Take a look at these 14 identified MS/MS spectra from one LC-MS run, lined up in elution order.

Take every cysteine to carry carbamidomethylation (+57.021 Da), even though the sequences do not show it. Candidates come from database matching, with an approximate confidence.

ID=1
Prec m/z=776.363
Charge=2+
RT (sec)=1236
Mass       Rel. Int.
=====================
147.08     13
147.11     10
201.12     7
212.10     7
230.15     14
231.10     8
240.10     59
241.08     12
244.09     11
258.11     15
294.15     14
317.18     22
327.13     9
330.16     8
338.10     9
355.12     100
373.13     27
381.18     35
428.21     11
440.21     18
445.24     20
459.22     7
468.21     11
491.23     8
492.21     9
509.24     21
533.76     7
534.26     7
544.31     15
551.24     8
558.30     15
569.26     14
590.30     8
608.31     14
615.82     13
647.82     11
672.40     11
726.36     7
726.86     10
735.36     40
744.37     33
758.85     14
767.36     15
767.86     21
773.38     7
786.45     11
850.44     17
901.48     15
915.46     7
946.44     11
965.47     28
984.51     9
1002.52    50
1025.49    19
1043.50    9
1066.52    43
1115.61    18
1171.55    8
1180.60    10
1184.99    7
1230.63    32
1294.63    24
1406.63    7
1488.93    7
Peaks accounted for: 147.11 (y(1) +K), 294.15 (y(2) +M[+15.9949]), 381.18 (y(3) +S), 509.24 (y(4) +Q), 608.31 (y(5) +V), 850.44 (y(7) +NK), 965.47 (y(8) +D), 1066.52 (y(9) +T), 533.76 (y(9)(2+)), 590.30 (y(10)(2+) +L), 1294.63 (y(11) +D), 647.82 (y(11)(2+)), 258.11 (b(2) +EQ), 373.13 (b(3) +D), 1043.50 (b(9)), 1171.55 (b(10) +Q), 230.15 (y(2)-64), 317.18 (y(3)-64), 445.24 (y(4)-64), 491.23 (y(4)-18), 492.21 (y(4)-17), 544.31 (y(5)-64), 672.40 (y(6)-64), 786.45 (y(7)-64), 901.48 (y(8)-64), 1002.52 (y(9)-64), 1115.61 (y(10)-64), 558.30 (y(10)-64(2+)), 1230.63 (y(11)-64), 615.82 (y(11)-64(2+)), 240.10 (b(2)-18), 241.08 (b(2)-17), 355.12 (b(3)-18), 468.21 (b(4)-18), 569.26 (b(5)-18), 1025.49 (b(9)-18), 744.37 (prec-64(2+)), 767.36 (prec-18(2+)), 767.86 (prec-17(2+)), 244.09 (int. QD), 330.16 (int. DLT), 459.22 (int. TDNK), 534.26 (y(9)(2+) iso1)
Interpretation: EQDLTDNKVQSM[+15.9949]K
Chance of being right: 99%
Formula: C62H106N18O26S | Matched intensity: 79% | Bond coverage: 10 of 12

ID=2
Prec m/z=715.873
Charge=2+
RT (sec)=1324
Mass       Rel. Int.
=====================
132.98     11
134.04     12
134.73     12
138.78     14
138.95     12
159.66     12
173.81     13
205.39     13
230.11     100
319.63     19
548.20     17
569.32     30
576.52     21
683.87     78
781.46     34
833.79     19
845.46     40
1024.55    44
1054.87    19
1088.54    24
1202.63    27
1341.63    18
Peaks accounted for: 845.46 (y(7)), 1088.54 (y(9) +NE), 230.11 (b(2) +TQ), 781.46 (y(7)-64), 1024.55 (y(9)-64), 683.87 (prec-64(2+))
Interpretation: TQINEGPKM[+15.9949]QLR
Chance of being right: 90%
Formula: C59H103N19O20S | Matched intensity: 54% | Bond coverage: 3 of 11

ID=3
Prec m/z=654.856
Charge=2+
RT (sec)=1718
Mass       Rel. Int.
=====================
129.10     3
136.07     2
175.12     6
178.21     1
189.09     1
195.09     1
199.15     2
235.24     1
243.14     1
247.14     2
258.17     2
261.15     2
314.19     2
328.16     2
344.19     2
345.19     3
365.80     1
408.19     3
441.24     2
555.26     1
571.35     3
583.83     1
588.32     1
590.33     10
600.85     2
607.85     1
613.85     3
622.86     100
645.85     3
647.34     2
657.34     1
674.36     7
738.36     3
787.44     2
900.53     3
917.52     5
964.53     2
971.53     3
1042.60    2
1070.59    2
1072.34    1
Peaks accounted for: 175.12 (y(1) +R), 738.36 (y(6)), 964.53 (y(8) +LL), 189.09 (b(2) +ST), 345.19 (b(3) +R), 571.35 (b(5) +LL), 674.36 (y(6)-64), 787.44 (y(7)-64), 900.53 (y(8)-64), 328.16 (b(3)-17), 441.24 (b(4)-17), 971.53 (b(9)-64), 1070.59 (b(10)-64), 622.86 (prec-64(2+)), 645.85 (prec-18(2+)), 136.07 (imm. Y)
Interpretation: STRLLPGM[+15.9949]YVR
Chance of being right: 90%
Formula: C57H97N17O16S | Matched intensity: 73% | Bond coverage: 4 of 10

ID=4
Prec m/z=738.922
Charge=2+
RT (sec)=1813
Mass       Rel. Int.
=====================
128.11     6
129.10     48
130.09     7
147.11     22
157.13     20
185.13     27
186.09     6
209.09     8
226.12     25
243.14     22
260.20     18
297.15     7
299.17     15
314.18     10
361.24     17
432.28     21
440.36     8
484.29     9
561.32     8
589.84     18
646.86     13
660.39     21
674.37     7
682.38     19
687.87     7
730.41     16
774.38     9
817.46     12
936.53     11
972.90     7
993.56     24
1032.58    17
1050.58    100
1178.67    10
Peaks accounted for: 147.11 (y(1) +K), 260.20 (y(2) +L), 361.24 (y(3) +T), 432.28 (y(4) +A), 561.32 (y(5) +E), 660.39 (y(6) +V), 936.53 (y(8) +YI), 993.56 (y(9) +G), 1050.58 (y(10) +G), 1178.67 (y(11) +K), 589.84 (y(11)(2+)), 646.86 (y(12)(2+) +N), 682.38 (y(13)(2+) +A), 185.13 (b(2) +IA), 299.17 (b(3) +N), 484.29 (b(5) +KG), 817.46 (b(8) +GYI), 129.10 (y(1)-18), 130.09 (y(1)-17), 1032.58 (y(10)-18), 157.13 (a(2)), 730.41 (prec-17(2+)), 186.09 (int. AN), 243.14 (int. NK), 314.18 (int. ANK)
Interpretation: IANKGGYIVEATLK
Chance of being right: 99%
Formula: C67H113N17O20 | Matched intensity: 86% | Bond coverage: 12 of 13

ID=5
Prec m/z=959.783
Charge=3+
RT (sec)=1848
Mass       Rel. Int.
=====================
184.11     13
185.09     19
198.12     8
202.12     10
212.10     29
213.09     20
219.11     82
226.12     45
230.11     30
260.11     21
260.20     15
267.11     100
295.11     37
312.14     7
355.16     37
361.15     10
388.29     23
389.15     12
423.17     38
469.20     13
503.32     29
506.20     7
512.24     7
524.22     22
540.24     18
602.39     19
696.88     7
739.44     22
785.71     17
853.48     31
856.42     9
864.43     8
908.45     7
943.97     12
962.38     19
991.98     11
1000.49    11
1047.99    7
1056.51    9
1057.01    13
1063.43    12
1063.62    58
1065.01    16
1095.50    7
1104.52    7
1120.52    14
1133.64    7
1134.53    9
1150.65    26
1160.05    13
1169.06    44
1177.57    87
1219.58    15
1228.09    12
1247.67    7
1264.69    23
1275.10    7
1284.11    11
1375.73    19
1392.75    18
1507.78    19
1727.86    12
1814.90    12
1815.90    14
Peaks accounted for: 260.20 (y(2) +LK), 388.29 (y(3) +K), 503.32 (y(4) +D), 602.39 (y(5) +V), 739.44 (y(6) +H), 853.48 (y(7) +N), 1063.62 (y(9) +PI), 1150.65 (y(10) +S), 1264.69 (y(11) +N), 1392.75 (y(12) +Q), 696.88 (y(12)(2+)), 1507.78 (y(13) +D), 1727.86 (y(15) +GY), 864.43 (y(15)(2+)), 1814.90 (y(16) +S), 1000.49 (y(18)(2+) +NA), 1065.01 (y(19)(2+) +E), 1177.57 (y(21)(2+) +PQ), 1228.09 (y(22)(2+) +T), 295.11 (b(2) +YM), 423.17 (b(3) +Q), 524.22 (b(4) +T), 1247.67 (y(11)-17), 1375.73 (y(12)-17), 991.98 (y(18)-17(2+)), 1056.51 (y(19)-17(2+)), 1120.52 (y(20)-17(2+)), 1169.06 (y(21)-17(2+)), 1219.58 (y(22)-17(2+)), 506.20 (b(4)-18), 267.11 (a(2)), 185.09 (int. SP), 198.12 (int. PQ-28), 202.12 (int. QT-28), 212.10 (int. QT-18), 226.12 (int. PQ), 230.11 (int. QT), 260.11 (int. MQ), 355.16 (int. PQE), 361.15 (int. MQT), 469.20 (int. PQEN), 540.24 (int. PQENA), 1057.01 (y(19)-17(2+) iso1), 1815.90 (y(16) iso1)
Interpretation: YMQTPQENASGYDQNSPINHVDKLK
Chance of being right: 99%
Formula: C123H189N35O43S | Matched intensity: 78% | Bond coverage: 18 of 24

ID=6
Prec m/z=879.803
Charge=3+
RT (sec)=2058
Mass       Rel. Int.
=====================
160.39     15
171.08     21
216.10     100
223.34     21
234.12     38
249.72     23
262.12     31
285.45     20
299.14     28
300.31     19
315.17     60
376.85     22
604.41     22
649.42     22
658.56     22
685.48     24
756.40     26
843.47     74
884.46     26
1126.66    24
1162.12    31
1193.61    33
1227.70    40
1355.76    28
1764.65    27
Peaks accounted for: 843.47 (y(7)), 1126.66 (y(10) +GIL), 1227.70 (y(11) +T), 1355.76 (y(12) +Q), 1162.12 (y(20)(2+)), 216.10 (b(2) +TN), 315.17 (b(3) +V), 234.12 (int. FN-28), 262.12 (int. FN), 299.14 (int. PNS)
Interpretation: TNVVFNYTNTKQTGILPNSELRK
Chance of being right: 90%
Formula: C116H189N33O37 | Matched intensity: 57% | Bond coverage: 6 of 22

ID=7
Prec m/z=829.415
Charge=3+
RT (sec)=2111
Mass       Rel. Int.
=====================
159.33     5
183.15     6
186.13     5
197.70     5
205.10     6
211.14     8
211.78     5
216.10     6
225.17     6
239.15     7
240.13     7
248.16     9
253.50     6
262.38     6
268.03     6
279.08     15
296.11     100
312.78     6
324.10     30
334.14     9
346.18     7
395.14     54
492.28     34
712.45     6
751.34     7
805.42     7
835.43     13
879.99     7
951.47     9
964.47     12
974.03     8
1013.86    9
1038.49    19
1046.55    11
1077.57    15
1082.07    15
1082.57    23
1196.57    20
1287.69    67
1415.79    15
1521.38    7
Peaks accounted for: 248.16 (y(2) +TK), 492.28 (y(4) +PF), 835.43 (y(7) +TQN), 964.47 (y(8) +E), 1077.57 (y(9) +I), 1287.69 (y(11) +PL), 1415.79 (y(12) +K), 879.99 (y(15)(2+) +SQK), 1046.55 (y(18)(2+) +FDA), 1082.07 (y(19)(2+) +A), 324.10 (b(2) +CY), 395.14 (b(3) +A), 296.11 (a(2)), 183.15 (int. PL-28), 211.14 (int. PL), 216.10 (int. SQ), 334.14 (int. AFD), 346.18 (int. PFT), 1082.57 (y(19)(2+) iso1)
Interpretation: CYAFDASQKKPLIETQNPFTK
Chance of being right: 99%
Formula: C112H172N28O34S | Matched intensity: 72% | Bond coverage: 10 of 20

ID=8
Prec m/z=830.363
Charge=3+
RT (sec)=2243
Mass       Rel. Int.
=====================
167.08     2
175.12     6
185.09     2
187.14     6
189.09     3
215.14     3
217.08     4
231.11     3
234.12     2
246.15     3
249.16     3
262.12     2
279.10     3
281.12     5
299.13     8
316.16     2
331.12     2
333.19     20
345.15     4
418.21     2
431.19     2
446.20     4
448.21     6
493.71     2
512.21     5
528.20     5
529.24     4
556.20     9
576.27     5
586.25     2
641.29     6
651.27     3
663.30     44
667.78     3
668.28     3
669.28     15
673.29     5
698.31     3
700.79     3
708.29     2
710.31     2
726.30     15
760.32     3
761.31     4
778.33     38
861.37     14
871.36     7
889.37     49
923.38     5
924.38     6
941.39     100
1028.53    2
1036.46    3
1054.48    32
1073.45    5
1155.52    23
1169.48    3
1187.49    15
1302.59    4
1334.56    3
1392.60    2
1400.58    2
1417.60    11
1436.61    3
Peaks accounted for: 175.12 (y(1) +R), 246.15 (y(2) +A), 333.19 (y(3) +S), 448.21 (y(4) +D), 576.27 (y(5) +Q), 663.30 (y(6) +S), 778.33 (y(7) +D), 941.39 (y(8) +Y), 1054.48 (y(9) +I), 1155.52 (y(10) +T), 1302.59 (y(11) +F), 217.08 (b(2) +SE), 556.20 (b(5) +SDH), 669.28 (b(6) +L), 726.30 (b(7) +G), 889.37 (b(8) +Y), 493.71 (b(9)(2+) +P), 1073.45 (b(10) +S), 1187.49 (b(11) +N), 1334.56 (b(12) +F), 667.78 (b(12)(2+)), 316.16 (y(3)-17), 431.19 (y(4)-17), 760.32 (y(7)-18), 761.31 (y(7)-17), 923.38 (y(8)-18), 1036.46 (y(9)-18), 651.27 (b(6)-18), 708.29 (b(7)-18), 871.36 (b(8)-18), 1169.48 (b(11)-18), 1417.60 (b(13)-18), 189.09 (a(2)), 528.20 (a(5)), 641.29 (a(6)), 698.31 (a(7)), 861.37 (a(8)), 167.08 (int. PS-18), 185.09 (int. PS), 187.14 (int. TI-28), 215.14 (int. TI), 234.12 (int. NF-28), 262.12 (int. NF), 279.10 (int. YD), 281.12 (int. PSN-18), 299.13 (int. PSN), 331.12 (int. DSQ), 446.20 (int. PSNF), 668.28 (b(12)(2+) iso1), 924.38 (y(8)-18 iso1)
Interpretation: SESDHLGYPSNFTIYDSQDSAR
Chance of being right: 99%
Formula: C106H153N29O41 | Matched intensity: 93% | Bond coverage: 18 of 21

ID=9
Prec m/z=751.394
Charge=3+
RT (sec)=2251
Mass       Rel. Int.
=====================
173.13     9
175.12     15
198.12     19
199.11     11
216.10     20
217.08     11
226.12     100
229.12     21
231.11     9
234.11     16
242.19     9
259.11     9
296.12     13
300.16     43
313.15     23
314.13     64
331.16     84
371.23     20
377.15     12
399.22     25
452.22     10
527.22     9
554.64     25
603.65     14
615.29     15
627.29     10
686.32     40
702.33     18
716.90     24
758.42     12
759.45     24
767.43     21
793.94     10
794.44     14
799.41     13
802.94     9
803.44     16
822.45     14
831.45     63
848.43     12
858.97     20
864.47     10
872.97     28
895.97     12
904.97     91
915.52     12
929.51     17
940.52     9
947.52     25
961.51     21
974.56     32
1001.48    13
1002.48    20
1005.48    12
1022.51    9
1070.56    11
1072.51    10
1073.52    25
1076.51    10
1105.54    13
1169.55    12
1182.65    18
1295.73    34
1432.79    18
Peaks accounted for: 234.11 (y(2) +QS), 331.16 (y(3) +P), 229.12 (b(2) +LD), 300.16 (b(3) +A), 399.22 (b(4) +V), 940.52 (b(8)), 1182.65 (b(10) +EL), 1295.73 (b(11) +L), 1432.79 (b(12) +H), 716.90 (b(12)(2+)), 767.43 (b(13)(2+) +T), 802.94 (b(14)(2+) +A), 831.45 (b(15)(2+) +G), 904.97 (b(16)(2+) +M[+15.9949]), 961.51 (b(17)(2+) +L), 216.10 (y(2)-18), 217.08 (y(2)-17), 313.15 (y(3)-18), 314.13 (y(3)-17), 759.45 (b(7)-18), 758.42 (b(13)-18(2+)), 793.94 (b(14)-18(2+)), 822.45 (b(15)-18(2+)), 895.97 (b(16)-18(2+)), 371.23 (a(4)), 198.12 (int. PQ-28), 226.12 (int. PQ), 242.19 (int. LK), 377.15 (int. TAGM[+15.9949]), 794.44 (b(14)-18(2+) iso1), 803.44 (b(14)(2+) iso1)
Interpretation: LDAVLKHYELLHTAGM[+15.9949]LPQS
Chance of being right: 99%
Formula: C101H162N26O30S | Matched intensity: 63% | Bond coverage: 13 of 19

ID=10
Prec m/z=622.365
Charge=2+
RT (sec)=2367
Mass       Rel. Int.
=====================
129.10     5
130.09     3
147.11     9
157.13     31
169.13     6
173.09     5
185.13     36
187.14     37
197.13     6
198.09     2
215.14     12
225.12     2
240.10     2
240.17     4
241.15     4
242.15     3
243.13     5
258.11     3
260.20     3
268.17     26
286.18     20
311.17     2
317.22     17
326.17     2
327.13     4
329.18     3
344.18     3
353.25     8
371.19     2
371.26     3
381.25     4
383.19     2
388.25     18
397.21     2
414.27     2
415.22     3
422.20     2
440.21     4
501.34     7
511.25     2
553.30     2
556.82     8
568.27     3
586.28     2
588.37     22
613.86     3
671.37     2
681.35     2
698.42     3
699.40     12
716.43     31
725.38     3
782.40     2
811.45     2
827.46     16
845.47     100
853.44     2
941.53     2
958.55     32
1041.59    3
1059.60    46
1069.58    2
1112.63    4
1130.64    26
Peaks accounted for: 147.11 (y(1) +K), 260.20 (y(2) +L), 317.22 (y(3) +G), 388.25 (y(4) +A), 501.34 (y(5) +L), 588.37 (y(6) +S), 716.43 (y(7) +Q), 845.47 (y(8) +E), 958.55 (y(9) +I), 1059.60 (y(10) +T), 1130.64 (y(11) +A), 185.13 (b(2) +IA), 286.18 (b(3) +T), 129.10 (y(1)-18), 130.09 (y(1)-17), 698.42 (y(7)-18), 699.40 (y(7)-17), 827.46 (y(8)-18), 941.53 (y(9)-17), 1041.59 (y(10)-18), 1112.63 (y(11)-18), 556.82 (y(11)-18(2+)), 268.17 (b(3)-18), 381.25 (b(4)-18), 725.38 (b(7)-18), 157.13 (a(2)), 173.09 (int. AT), 187.14 (int. TI-28), 197.13 (int. TI-18), 215.14 (int. TI), 225.12 (int. IE-18), 240.10 (int. EQ-18), 242.15 (int. LAG), 243.13 (int. IE), 258.11 (int. EQ), 311.17 (int. QSL-18), 326.17 (int. TIE-18), 329.18 (int. QSL), 344.18 (int. TIE), 371.19 (int. IEQ), 415.22 (int. ATIE)
Interpretation: IATIEQSLAGLK
Chance of being right: 99%
Formula: C55H98N14O18 | Matched intensity: 90% | Bond coverage: 11 of 11

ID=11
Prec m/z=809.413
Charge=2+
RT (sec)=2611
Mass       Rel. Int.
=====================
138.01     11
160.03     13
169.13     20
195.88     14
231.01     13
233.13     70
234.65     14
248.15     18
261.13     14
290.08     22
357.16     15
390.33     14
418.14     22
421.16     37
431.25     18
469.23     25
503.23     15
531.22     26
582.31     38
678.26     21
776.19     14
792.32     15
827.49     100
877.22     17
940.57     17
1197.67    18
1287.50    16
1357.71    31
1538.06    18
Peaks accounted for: 827.49 (y(7)), 940.57 (y(8) +I), 1197.67 (y(10) +EQ), 1357.71 (y(11) +C), 261.13 (b(2) +M[+15.9949]L), 421.16 (b(3) +C), 678.26 (b(5) +EQ), 357.16 (b(3)-64), 233.13 (a(2)), 290.08 (int. CE), 418.14 (int. CEQ), 469.23 (int. PELE), 531.22 (int. LCEQ), 582.31 (int. PELEI)
Interpretation: M[+15.9949]LCEQIPELEIVK
Chance of being right: 90%
Formula: C70H120N16O23S2 | Matched intensity: 67% | Bond coverage: 4 of 12

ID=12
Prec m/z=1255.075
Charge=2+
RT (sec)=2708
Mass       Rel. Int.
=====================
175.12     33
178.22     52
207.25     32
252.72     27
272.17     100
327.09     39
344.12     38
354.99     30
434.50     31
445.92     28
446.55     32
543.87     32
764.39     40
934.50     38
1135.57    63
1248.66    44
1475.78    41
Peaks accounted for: 175.12 (y(1) +R), 272.17 (y(2) +P), 764.39 (y(6)), 934.50 (y(8) +GL), 1135.57 (y(10) +NS), 1248.66 (y(11) +I), 1475.78 (y(13) +QV), 344.12 (b(3) +NND), 327.09 (b(3)-17)
Interpretation: NNDCIAACDQVINSGLYSIEPR
Chance of being right: 90%
Formula: C103H165N31O38S2 | Matched intensity: 62% | Bond coverage: 8 of 21

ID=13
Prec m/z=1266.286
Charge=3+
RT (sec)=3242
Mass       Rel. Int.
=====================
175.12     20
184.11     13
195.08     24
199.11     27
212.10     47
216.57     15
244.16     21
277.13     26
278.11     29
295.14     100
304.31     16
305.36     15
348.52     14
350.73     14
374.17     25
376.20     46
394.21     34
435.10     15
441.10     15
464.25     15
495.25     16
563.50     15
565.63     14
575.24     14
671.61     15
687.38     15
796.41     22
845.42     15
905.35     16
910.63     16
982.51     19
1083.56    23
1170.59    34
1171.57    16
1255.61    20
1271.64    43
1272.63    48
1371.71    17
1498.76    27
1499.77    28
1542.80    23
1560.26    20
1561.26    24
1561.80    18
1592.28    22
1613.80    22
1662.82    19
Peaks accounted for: 175.12 (y(1) +R), 796.41 (y(6)), 982.51 (y(8) +SV), 1083.56 (y(9) +T), 1170.59 (y(10) +S), 1271.64 (y(11) +T), 1498.76 (y(13) +QV), 1613.80 (y(14) +D), 1592.28 (y(27)(2+)), 212.10 (b(2) +NP), 1662.82 (b(15)), 1560.26 (y(27)-64(2+)), 195.08 (b(2)-17), 295.14 (b(3)-18), 394.21 (b(4)-18), 495.25 (b(5)-18), 184.11 (a(2)), 199.11 (int. PT), 374.17 (int. PEF), 1272.63 (y(11) iso1), 1499.77 (y(13) iso1)
Interpretation: NPTVTTPEFLFTNAEKFM[+15.9949]VDQVTSTSVNFNVFR
Chance of being right: 90%
Formula: C171H258N42O54S | Matched intensity: 57% | Bond coverage: 11 of 32

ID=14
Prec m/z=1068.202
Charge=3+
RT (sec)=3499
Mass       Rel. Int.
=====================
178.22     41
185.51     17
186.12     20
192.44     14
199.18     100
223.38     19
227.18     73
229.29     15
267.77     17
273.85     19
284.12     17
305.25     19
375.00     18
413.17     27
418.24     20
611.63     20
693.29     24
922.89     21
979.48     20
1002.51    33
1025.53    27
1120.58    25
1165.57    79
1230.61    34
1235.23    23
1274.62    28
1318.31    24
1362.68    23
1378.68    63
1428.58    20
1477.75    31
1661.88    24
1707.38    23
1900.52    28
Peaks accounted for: 418.24 (y(3) +RDK), 1002.51 (y(8)), 1165.57 (y(9) +Y), 1378.68 (y(11) +NV), 1477.75 (y(12) +V), 1661.88 (y(14) +AL), 1230.61 (y(22)(2+)), 227.18 (b(2) +IL), 199.18 (a(2)), 284.12 (int. PEG), 413.17 (int. PEGE)
Interpretation: ILIGGDSSPEGESAIDALVNVYANWVNRDK
Chance of being right: 90%
Formula: C140H220N38O48 | Matched intensity: 50% | Bond coverage: 8 of 29

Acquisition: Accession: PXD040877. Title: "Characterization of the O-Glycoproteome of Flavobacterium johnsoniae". Sampled organism(s): Flavobacterium johnsoniae UW101. The study characterises the O-glycoproteome of the gliding Bacteroidota bacterium Flavobacterium johnsoniae, identifying glycosylation sites and the major glycan structure. Cells were fractionated into membrane (cell envelope), soluble and culture fluid fractions. Each fraction was separated by SDS-PAGE into 12 bands and analysed. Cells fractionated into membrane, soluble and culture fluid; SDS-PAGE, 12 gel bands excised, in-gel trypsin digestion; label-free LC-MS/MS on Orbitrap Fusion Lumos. Recorded for this sample: strain: UW101; extract: SDS-PAGE gel bands, trypsin digest. Digest: trypsin. Instrument for these spectra: Orbitrap Fusion Lumos.